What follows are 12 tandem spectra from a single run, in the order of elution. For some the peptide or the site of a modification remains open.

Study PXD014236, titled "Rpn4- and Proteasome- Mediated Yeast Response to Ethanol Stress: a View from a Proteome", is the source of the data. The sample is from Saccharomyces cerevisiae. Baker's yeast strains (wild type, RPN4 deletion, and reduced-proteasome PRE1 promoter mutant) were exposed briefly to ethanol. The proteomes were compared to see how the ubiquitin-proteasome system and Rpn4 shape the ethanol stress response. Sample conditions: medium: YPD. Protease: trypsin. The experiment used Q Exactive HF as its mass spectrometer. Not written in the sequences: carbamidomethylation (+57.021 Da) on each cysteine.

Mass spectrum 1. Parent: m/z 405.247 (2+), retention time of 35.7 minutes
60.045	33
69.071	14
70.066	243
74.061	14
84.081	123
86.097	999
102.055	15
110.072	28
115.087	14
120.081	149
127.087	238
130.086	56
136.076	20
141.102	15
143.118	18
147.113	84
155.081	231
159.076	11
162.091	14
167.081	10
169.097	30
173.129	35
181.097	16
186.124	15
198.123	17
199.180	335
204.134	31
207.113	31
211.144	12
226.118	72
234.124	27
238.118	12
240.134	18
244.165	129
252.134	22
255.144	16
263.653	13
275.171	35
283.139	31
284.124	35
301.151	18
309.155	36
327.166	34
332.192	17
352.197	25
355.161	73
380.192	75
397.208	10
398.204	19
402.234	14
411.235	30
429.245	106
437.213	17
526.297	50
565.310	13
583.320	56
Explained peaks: 147.113 = y1 +K; 204.134 = y2 +G; 275.171 = y3 +A; 332.192 = y4 +G; 429.245 = y5 +P; 526.297 = y6 +P; 263.653 = y6²⁺; 583.320 = y7 +G; 130.086 = y1-NH3; 186.124 = y2-H2O; 199.180 = a2; 127.087 = int(GP-CO); 155.081 = int(GP); 226.118 = int(PGA); 252.134 = int(GPP); 283.139 = int(PGAG); 309.155 = int(GPPG); 380.192 = int(PPGAG); 70.066 = P immonium; 84.081 = K-NH3 immonium; 86.097 = L/I immonium
Leading candidate: LIGPPGAGK, probability 98%
Theoretical neutral mass: 808.4807 Da | Intensity explained: 74% | Measured neutral mass: 808.479 Da | Specificity: one end was not made by the enzyme

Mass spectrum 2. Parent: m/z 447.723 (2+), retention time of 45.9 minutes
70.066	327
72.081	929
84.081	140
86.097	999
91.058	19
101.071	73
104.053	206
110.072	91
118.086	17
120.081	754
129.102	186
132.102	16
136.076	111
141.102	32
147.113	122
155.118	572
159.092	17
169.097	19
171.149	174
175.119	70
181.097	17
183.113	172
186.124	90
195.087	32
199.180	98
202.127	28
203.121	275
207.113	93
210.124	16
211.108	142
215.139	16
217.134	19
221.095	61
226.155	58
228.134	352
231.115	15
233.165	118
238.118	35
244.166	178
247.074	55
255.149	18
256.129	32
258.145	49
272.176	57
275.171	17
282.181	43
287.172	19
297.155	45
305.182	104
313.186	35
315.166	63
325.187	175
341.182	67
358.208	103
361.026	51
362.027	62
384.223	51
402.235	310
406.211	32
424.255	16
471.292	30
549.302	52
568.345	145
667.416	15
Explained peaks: 147.113 = y1 +K; 305.182 = y3 +TG; 402.235 = y4 +P; 549.302 = y5 +F; 231.115 = b2 +VM; 129.102 = y1-H2O; 186.124 = y2-H2O; 287.172 = y3-H2O; 384.223 = y4-H2O; 203.121 = a2; 238.118 = int(PTG-H2O); 256.129 = int(PTG); 70.066 = P immonium; 72.081 = V immonium; 84.081 = K-NH3 immonium; 104.053 = M immonium; 120.081 = F immonium
Leading candidate: VMDFPTGK, probability 75% / another sequence or form, probability 25%
Measured neutral mass: 893.431 Da

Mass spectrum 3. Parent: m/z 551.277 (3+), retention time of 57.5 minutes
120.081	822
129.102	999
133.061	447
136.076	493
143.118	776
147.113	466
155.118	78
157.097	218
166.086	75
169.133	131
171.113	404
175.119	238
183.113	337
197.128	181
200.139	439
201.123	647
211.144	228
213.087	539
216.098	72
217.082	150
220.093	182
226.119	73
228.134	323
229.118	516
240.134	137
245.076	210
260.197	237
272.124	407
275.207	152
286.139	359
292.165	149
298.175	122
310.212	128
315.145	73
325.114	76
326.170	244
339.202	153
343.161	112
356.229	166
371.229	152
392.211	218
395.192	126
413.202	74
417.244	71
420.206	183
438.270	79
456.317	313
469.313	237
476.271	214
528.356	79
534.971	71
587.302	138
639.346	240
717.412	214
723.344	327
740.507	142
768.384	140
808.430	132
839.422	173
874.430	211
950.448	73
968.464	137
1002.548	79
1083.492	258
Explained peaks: 147.113 = y1 +K; 275.207 = y2 +K; 438.270 = y3 +Y; 639.346 = y5 +SN; 768.384 = y6 +E; 839.422 = y7 +A; 968.464 = y8 +E; 1083.492 = y9 +D; 171.113 = b2 +LG; 129.102 = y1-H2O; 950.448 = y8-H2O; 143.118 = a2; 228.134 = int(GLG); 286.139 = int(LGD); 343.161 = int(GLGD); 136.076 = Y immonium
Leading candidate: LGLGDLDEAESNYKK, probability 99%
Theoretical neutral mass: 1650.8101 Da | Intensity explained: 33% | Measured neutral mass: 1650.809 Da | Specificity: one end was not made by the enzyme

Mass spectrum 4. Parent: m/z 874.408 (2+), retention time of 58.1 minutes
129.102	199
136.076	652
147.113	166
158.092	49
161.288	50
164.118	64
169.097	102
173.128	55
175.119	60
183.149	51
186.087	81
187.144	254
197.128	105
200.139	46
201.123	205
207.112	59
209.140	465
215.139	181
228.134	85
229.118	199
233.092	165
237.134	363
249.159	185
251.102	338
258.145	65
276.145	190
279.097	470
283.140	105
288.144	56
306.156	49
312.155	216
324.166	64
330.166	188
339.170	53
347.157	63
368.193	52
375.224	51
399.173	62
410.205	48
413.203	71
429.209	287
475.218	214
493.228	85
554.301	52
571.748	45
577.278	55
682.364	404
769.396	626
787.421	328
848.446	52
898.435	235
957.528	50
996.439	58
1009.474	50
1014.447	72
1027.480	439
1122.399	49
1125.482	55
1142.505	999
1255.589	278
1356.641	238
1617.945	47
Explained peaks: 429.209 = y4; 682.364 = y6 +PR; 769.396 = y7 +S; 898.435 = y8 +E; 1027.480 = y9 +E; 1142.505 = y10 +D; 1255.589 = y11 +I; 1356.641 = y12 +T; 279.097 = b2 +YD; 493.228 = b4 +IT; 1009.474 = y9-H2O; 1125.482 = y10-NH3; 475.218 = b4-H2O; 251.102 = a2; 158.092 = int(GQ-CO); 186.087 = int(GQ); 187.144 = int(IT-CO); 197.128 = int(IT-H2O); 201.123 = int(DI-CO); 215.139 = int(IT); 229.118 = int(DI); 283.140 = int(PGQ); 312.155 = int(DIT-H2O); 330.166 = int(DIT); 136.076 = Y immonium
Leading candidate: YDITIDEESPRPGQQ, probability 99%
Theoretical neutral mass: 1746.8061 Da | Intensity explained: 65% | Measured neutral mass: 1746.801 Da | Specificity: one end was not made by the enzyme

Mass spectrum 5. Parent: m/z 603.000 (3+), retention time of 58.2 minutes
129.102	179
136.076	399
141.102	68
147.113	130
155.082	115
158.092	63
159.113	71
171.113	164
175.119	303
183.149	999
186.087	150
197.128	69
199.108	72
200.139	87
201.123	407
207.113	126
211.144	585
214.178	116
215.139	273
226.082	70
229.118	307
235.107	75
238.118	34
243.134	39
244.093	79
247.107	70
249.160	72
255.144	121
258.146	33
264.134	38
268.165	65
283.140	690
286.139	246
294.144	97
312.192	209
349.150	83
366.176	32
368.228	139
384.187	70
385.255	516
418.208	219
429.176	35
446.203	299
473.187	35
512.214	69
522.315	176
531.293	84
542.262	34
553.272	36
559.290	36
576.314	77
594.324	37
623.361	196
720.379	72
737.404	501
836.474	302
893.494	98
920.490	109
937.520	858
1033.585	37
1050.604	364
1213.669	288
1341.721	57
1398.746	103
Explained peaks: 175.119 = y1 +R; 385.255 = y3 +PI; 522.315 = y4 +H; 623.361 = y5 +T; 737.404 = y6 +N; 836.474 = y7 +V; 937.520 = y8 +T; 1050.604 = y9 +I; 1213.669 = y10 +Y; 1341.721 = y11 +Q; 1398.746 = y12 +G; 211.144 = b2 +PI; 312.192 = b3 +T; 594.324 = b6 +PGQ; 158.092 = y1-NH3; 368.228 = y3-NH3; 720.379 = y6-NH3; 920.490 = y8-NH3; 1033.585 = y9-NH3; 576.314 = b6-H2O; 183.149 = a2; 155.082 = int(PG); 171.113 = int(TP-CO); 186.087 = int(GQ); 197.128 = int(IT-H2O); 199.108 = int(TP); 201.123 = int(TV); 215.139 = int(IT); 283.140 = int(PGQ); 349.150 = int(GQY); 384.187 = int(TPGQ); 446.203 = int(PGQY); 559.290 = int(PGQYI); 136.076 = Y immonium
Leading candidate: PITPGQYITVNTHPIR, probability 99%
Theoretical neutral mass: 1805.9788 Da | Intensity explained: 76% | Measured neutral mass: 1805.978 Da | Specificity: one end was not made by the enzyme

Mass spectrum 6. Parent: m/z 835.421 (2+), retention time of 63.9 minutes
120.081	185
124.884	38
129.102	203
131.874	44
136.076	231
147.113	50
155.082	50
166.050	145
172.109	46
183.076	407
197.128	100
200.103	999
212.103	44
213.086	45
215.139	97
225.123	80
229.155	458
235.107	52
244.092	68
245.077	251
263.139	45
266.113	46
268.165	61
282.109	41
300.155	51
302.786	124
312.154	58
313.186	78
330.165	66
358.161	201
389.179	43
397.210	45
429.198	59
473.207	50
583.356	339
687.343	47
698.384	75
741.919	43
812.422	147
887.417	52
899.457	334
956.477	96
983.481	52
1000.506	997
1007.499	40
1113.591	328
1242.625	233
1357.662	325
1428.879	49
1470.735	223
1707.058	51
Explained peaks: 229.155 = y2 +PL; 583.356 = y5 +RPT; 698.384 = y6 +D; 812.422 = y7 +N; 899.457 = y8 +S; 1000.506 = y9 +T; 1113.591 = y10 +I; 1242.625 = y11 +E; 1357.662 = y12 +D; 1470.735 = y13 +L; 200.103 = b2 +AQ; 313.186 = b3 +L; 983.481 = y9-NH3; 183.076 = b2-NH3; 172.109 = a2; 197.128 = int(IT-H2O); 215.139 = int(IT); 245.077 = int(DE); 358.161 = int(LDE); 473.207 = int(SNDR)
Leading candidate: AQLDEITSNDRPTPL, probability 99%
Theoretical neutral mass: 1668.8319 Da | Intensity explained: 72% | Measured neutral mass: 1668.827 Da | Specificity: one end was not made by the enzyme

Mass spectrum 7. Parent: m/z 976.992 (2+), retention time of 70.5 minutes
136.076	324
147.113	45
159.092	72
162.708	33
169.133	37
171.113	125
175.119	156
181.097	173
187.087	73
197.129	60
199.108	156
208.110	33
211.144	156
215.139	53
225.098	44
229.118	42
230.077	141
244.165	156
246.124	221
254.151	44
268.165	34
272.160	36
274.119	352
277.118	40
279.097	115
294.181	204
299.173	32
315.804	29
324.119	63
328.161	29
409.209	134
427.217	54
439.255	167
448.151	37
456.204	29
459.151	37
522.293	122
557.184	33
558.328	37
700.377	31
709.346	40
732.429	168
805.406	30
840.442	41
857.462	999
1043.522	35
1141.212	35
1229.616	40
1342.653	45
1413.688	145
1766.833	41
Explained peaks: 175.119 = y1 +R; 857.462 = y7; 1043.522 = y9 +AD; 1342.653 = y12 +NGQ; 1413.688 = y13 +A; 229.118 = b2 +DL; 427.217 = b4 +PT; 840.442 = y7-NH3; 805.406 = y15-H2O²⁺; 409.209 = b4-H2O; 522.293 = b5-H2O; 299.173 = int(LAN); 136.076 = Y immonium
Leading candidate: DLPTLANGQADPATYIHR, probability 90%
Theoretical neutral mass: 1951.9752 Da | Intensity explained: 40% | Measured neutral mass: 1951.969 Da | Specificity: one end was not made by the enzyme

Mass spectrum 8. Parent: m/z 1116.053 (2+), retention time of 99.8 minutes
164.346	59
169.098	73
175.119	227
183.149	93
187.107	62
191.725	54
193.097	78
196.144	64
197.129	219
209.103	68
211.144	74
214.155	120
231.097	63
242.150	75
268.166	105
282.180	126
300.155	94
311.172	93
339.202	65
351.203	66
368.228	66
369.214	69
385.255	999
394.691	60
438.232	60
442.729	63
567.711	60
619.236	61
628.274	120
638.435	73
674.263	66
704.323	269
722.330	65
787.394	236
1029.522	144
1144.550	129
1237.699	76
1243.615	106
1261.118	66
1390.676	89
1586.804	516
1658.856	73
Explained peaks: 175.119 = y1 +R; 385.255 = y3 +PL; 787.394 = y7; 1029.522 = y9 +LE; 1144.550 = y10 +D; 1243.615 = y11 +V; 1390.676 = y12 +F; 1586.804 = y14 +PV; 242.150 = b2 +QI; 368.228 = y3-NH3; 311.172 = b3-H2O; 628.274 = b6-NH3; 214.155 = a2; 169.098 = int(AP); 183.149 = int(PL-CO); 197.129 = int(PV); 211.144 = int(PL); 231.097 = int(ET); 268.166 = int(APV); 300.155 = int(LEG)
Leading candidate: QISMNAPVFVDLEGETDPLR, probability 90%
Theoretical neutral mass: 2230.0940 Da | Intensity explained: 68% | Measured neutral mass: 2230.091 Da | Specificity: one end was not made by the enzyme

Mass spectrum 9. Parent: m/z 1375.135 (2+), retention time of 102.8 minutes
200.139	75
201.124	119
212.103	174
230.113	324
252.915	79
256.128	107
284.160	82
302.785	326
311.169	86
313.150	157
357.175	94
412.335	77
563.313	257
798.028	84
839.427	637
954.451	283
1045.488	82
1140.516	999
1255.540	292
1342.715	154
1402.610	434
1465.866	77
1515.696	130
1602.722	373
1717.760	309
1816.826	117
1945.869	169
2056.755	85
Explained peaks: 563.313 = y5; 839.427 = y7 +FE; 954.451 = y8 +D; 1140.516 = y10 +GE; 1255.540 = y11 +D; 1402.610 = y12 +F; 1515.696 = y13 +L; 1602.722 = y14 +S; 1717.760 = y15 +D; 1816.826 = y16 +V; 1945.869 = y17 +E; 256.128 = b3-H2O; 357.175 = b4-H2O; 201.124 = int(VT); 212.103 = int(TQ-H2O); 230.113 = int(TQ)
Leading candidate: SSVTQTTVEVDSLFDGEDFESSLTR, probability 90%
Theoretical neutral mass: 2748.2614 Da | Intensity explained: 78% | Measured neutral mass: 2748.255 Da | Specificity: one end was not made by the enzyme

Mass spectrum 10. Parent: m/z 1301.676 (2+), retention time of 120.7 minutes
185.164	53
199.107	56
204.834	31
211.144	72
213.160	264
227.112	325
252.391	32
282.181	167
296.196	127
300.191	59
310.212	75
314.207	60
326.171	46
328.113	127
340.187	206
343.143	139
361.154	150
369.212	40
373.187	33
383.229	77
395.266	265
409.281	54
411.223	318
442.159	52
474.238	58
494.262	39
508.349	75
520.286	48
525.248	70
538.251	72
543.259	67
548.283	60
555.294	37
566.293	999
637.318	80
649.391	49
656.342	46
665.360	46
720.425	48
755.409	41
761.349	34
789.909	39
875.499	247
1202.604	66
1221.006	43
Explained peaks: 227.112 = y2 +AH; 566.293 = y5 +PEI; 665.360 = y6 +V; 875.499 = y8 +PL; 1202.604 = y11 +PDD; 213.160 = b2 +VL; 548.283 = y5-H2O; 395.266 = b4-H2O; 508.349 = b5-H2O; 755.409 = b7-H2O; 185.164 = a2; 211.144 = int(PL); 296.196 = int(LLS-H2O); 310.212 = int(PLV); 314.207 = int(LLS); 326.171 = int(DPL); 328.113 = int(PDD); 340.187 = int(PEI); 343.143 = int(SIC-H2O); 361.154 = int(SIC); 411.223 = int(PEIA); 442.159 = int(NPDD); 474.238 = int(LSIC); 538.251 = int(PDDPL); 637.318 = int(PDDPLV); 649.391 = int(PLVPEI)
Leading candidate: VLLSICSLLTDANPDDPLVPEIAH, probability 90%
Theoretical neutral mass: 2601.3360 Da | Intensity explained: 80% | Measured neutral mass: 2601.337 Da | Specificity: one end was not made by the enzyme

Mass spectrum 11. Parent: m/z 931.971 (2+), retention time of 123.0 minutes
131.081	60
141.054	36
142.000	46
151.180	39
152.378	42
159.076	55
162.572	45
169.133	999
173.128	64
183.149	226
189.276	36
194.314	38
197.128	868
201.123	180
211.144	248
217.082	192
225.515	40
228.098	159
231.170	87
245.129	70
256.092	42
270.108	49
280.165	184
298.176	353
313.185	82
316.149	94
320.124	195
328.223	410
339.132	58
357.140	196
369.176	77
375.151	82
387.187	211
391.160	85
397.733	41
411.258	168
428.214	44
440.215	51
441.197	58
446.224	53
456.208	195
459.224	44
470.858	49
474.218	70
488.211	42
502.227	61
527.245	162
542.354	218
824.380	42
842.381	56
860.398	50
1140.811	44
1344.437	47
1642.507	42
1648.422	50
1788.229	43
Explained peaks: 231.170 = y2 +VI; 328.223 = y3 +P; 159.076 = b2 +SA; 375.151 = b4 +SE; 474.218 = b5 +V; 860.398 = b9; 228.098 = b3-H2O; 357.140 = b4-H2O; 456.208 = b5-H2O; 527.245 = b6-H2O; 842.381 = b9-H2O; 131.081 = a2; 446.224 = a5; 313.185 = int(LAQ); 316.149 = int(SEV); 387.187 = int(ASEV); 428.214 = int(DLAQ); 459.224 = int(DFPV)
Leading candidate: SASEVASDLAQLTDFPVI, probability 90%
Theoretical neutral mass: 1861.9309 Da | Intensity explained: 29% | Measured neutral mass: 1861.927 Da | Specificity: one end was not made by the enzyme

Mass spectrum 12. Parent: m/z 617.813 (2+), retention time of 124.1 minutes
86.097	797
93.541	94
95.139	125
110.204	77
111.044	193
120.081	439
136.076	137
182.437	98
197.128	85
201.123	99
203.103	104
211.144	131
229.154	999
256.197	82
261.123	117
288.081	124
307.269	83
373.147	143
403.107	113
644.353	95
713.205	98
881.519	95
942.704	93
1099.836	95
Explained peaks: 229.154 = y2 +PL; 288.081 = b3 +DGD; 403.107 = b4 +D; 211.144 = y2-H2O; 86.097 = L/I immonium; 136.076 = Y immonium
Leading candidate: DGDDLIYTLPL, probability 75% / another sequence or form, probability 25%
Measured neutral mass: 1233.611 Da